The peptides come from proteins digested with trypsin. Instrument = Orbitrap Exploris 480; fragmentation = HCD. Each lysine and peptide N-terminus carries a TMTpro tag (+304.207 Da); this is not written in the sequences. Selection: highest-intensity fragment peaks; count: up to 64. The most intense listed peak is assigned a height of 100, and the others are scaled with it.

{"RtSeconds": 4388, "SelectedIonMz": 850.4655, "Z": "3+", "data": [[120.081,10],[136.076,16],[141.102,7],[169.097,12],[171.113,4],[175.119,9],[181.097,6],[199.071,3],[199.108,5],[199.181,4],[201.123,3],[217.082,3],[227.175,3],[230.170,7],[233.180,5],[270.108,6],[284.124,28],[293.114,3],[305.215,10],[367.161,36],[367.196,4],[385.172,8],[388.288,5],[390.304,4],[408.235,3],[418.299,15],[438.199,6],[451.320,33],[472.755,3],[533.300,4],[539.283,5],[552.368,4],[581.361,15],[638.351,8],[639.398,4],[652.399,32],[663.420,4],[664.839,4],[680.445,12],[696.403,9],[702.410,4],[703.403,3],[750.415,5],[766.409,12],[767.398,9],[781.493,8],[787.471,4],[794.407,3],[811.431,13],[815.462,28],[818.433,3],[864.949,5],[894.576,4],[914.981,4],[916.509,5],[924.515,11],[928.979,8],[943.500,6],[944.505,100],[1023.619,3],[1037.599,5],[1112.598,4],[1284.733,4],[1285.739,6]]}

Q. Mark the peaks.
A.
m/z 136.08: immonium Y
m/z 141.10: int. PA-CO
m/z 169.10: int. PA
m/z 199.07: int. DT-H2O
m/z 199.18: int. LL-CO
m/z 217.08: int. DT
m/z 227.18: int. LL
m/z 284.12: int. PAD
m/z 293.11: int. YE
m/z 305.22: tag ion
m/z 385.17: int. PADT
m/z 390.30: a1+
m/z 418.30: b1+
m/z 451.32: y1+
m/z 581.36: b2+
m/z 652.40: b3+
m/z 696.40: y3+
m/z 787.47: a4+
m/z 794.41: y4-NH3+
m/z 811.43: y4+
m/z 815.46: b4+
m/z 916.51: a5+
m/z 924.52: y5+
m/z 944.51: b5+
m/z 1037.60: y6+
m/z 1112.60: b7+

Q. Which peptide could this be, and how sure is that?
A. {"LYAYEPADTALLLDNMK": "99%"}

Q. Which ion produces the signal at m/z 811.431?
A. m/z 811.431 is identified as y4+, representing the last 4 residues (DNMK), charge 1+.

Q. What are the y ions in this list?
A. y1, y3, y4, y5 and y6.